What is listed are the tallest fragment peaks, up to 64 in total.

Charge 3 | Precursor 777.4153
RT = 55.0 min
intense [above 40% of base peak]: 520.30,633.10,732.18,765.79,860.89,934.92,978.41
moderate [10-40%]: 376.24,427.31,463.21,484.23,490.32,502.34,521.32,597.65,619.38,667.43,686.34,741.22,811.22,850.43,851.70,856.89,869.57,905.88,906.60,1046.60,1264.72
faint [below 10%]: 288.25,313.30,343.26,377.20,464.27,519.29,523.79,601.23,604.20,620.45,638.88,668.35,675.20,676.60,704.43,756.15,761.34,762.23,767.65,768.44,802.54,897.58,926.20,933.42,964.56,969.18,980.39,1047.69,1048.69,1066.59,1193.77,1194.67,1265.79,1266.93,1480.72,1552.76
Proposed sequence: (+229.16)-LFPNTMLFASEAC(+57.02)VGSK(+229.16)
Match probability: 0.99
Modified residues: a TMT 6/10/11-plex tag on the N-terminus, carbamidomethylation on C13 and a TMT 6/10/11-plex tag on K17
Monoisotopic mass: 2329.2216 Da
Share of listed intensity explained: 64%
Source protein: Lysosomal acid glucosylceramidase (GBA1, P04062)
Protein positions: 369-385
Organism: Homo sapiens
Order taken from the database: P3-T5, A12-C13
Fragment ions:
ion	m/z
b1	343.26
y1	376.24
y1 isotope	377.20
y2	463.21
y2 isotope	464.27
b2	490.32
y3-18	502.34
y3	520.30
y3 isotope	521.32
b7^2+	523.79
b8^2+	597.65
y4	619.38
y4 isotope	620.45
b9^2+	633.10
b10-18^2+	667.43
b10^2+	676.60
b11-18^2+	732.18
b11^2+	741.22
y5-18	761.34
b5	802.54
y6	850.43
b13^2+	856.89
b14^2+	905.88
b6	933.42
b15^2+	934.92
b16-18^2+	969.18
b16^2+	978.41
b7	1046.60
b7 isotope	1047.69
y8	1066.59
b8	1193.77
b8 isotope	1194.67
b9	1264.72
b9 isotope	1265.79
b11	1480.72

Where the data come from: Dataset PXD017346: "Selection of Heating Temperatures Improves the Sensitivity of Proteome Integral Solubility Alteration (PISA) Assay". The specimen is from Homo sapiens. The sample: material: cell line lysate. Proteolysis: trypsin. Instrument used: Orbitrap Fusion. Fragmentation used: CID. Fragments were measured at unit resolution, so match them within 0.5 m/z.